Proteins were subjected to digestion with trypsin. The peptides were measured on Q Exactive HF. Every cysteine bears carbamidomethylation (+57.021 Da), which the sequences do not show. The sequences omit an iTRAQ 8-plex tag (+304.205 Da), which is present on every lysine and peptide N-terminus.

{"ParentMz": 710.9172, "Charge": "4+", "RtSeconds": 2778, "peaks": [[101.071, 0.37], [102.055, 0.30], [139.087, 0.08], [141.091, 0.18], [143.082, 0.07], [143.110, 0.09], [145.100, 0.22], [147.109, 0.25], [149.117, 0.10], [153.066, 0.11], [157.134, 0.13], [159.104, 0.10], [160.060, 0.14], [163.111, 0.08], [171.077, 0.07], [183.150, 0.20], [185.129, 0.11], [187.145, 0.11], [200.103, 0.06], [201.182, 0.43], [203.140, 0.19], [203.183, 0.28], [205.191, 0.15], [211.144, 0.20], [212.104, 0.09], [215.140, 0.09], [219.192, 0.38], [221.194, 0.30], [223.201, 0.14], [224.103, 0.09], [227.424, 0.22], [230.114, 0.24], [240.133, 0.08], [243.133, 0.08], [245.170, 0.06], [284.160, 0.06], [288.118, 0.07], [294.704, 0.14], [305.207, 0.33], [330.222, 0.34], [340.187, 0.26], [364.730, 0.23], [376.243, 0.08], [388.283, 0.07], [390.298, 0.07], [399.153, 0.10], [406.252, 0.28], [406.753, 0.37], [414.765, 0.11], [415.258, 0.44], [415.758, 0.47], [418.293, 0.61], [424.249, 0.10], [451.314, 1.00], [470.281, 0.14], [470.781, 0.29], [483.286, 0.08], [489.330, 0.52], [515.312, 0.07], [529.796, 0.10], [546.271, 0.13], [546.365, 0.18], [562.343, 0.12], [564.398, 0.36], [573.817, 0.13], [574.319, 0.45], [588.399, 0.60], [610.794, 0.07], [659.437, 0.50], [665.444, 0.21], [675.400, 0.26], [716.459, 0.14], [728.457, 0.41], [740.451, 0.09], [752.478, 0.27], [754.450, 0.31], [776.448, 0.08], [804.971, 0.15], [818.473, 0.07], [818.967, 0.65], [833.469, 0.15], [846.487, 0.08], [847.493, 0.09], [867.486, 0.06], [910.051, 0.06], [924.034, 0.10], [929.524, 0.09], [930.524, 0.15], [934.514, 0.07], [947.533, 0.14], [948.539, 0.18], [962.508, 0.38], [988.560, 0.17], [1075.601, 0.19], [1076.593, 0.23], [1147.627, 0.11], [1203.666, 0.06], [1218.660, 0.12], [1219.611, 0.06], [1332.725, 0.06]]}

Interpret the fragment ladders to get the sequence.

Precursor: m/z 710.9172; charge: 4+; neutral mass: 2839.640 Da.

y fragments, read from the C-terminus, starting with one water and one proton (19.018):
y1 451.314: +432.296 = K(+304.21)
y2 564.398: +113.084 = L/I
y3 665.444: +101.046 = T
y4 752.478: +87.034 = S
Mass difference, last y ion to MH+: 2088.17 = residues not identified by this step

Beginning at a proton (1.007), read the b ions from the N-terminus:
b1 418.293: +417.286 = L/I with the terminal +304.21
b2 546.365: +128.072 = Q
b3 675.400: +129.035 = E
b4 776.448: +101.048 = T
b5 833.469: +57.021 = G
b6 962.508: +129.039 = E
b7 1075.601: +113.093 = L/I

Between the cleavages of b 1075.601 and y 752.478, by the precursor mass: 1013.58 = residues not identified by this step

That gives LQETGEL<gap 1013.58>STLK; these steps do not settle the rest. Read L as L or I.

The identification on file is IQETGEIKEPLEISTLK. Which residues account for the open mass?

The gap of 1013.58 is K(itraq8)EPLEI, calculated 1013.606.
Its calculated mass is 2839.667 Da, and the precursor gives 2839.640.

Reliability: almost certain
Fragment matches: 101.071 = imm. Q, 102.055 = imm. E, 288.118 = internal ETG, 340.187 = internal EPL, 390.298 = a1, 418.293 = b1, 451.314 = y1, 546.365 = b2, 564.398 = y2, 665.444 = y3, 675.400 = b3, 752.478 = y4, 754.450 = b8²⁺, 776.448 = b4, 818.967 = b9²⁺, 833.469 = b5, 867.486 = b10²⁺, 924.034 = b11²⁺, 934.514 = a6, 962.508 = b6, 988.560 = b12²⁺, 1075.601 = b7, 1203.666 = y16-NH3²⁺